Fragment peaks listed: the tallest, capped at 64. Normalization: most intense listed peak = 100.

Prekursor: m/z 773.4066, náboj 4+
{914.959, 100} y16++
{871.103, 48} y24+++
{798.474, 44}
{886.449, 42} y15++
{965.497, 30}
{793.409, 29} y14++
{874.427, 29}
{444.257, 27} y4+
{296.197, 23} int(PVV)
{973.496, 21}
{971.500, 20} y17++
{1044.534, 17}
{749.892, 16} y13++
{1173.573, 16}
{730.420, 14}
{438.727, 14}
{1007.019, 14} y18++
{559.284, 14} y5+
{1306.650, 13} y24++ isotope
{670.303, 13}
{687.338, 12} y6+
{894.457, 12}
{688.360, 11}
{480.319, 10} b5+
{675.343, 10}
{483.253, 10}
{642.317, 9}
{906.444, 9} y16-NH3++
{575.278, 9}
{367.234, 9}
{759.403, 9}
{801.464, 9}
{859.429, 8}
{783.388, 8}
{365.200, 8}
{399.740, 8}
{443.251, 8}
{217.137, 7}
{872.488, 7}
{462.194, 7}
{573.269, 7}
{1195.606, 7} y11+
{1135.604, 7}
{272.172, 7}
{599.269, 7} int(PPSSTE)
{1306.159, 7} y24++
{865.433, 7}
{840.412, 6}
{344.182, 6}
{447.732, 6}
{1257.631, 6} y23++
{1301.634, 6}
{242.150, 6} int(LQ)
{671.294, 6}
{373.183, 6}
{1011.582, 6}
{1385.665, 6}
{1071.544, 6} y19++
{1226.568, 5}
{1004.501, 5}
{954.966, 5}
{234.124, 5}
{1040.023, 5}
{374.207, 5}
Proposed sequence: AIPVVPPSSTEALGWSFRPSPNLQDAPTR
Reliability: 90%
Molecular formula: C139H216N38O42 | Theoretical neutral mass: 3089.5934 Da | Mass error: +1.2 ppm | Matched intensity: 48% | Bonds covered: 13 of 28 | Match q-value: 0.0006 | Observed mass: 3089.597 Da | Order not shown by the fragments: A1-V5, P7-T10, F17-R18, P19-L23, A26-R29

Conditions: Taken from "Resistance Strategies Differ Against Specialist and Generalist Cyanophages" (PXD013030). Sample conditions: organism: Synechococcus; treatment: cyanophage infection. Digest: trypsin. The spectra come from Q Exactive, and fragmentation was by HCD.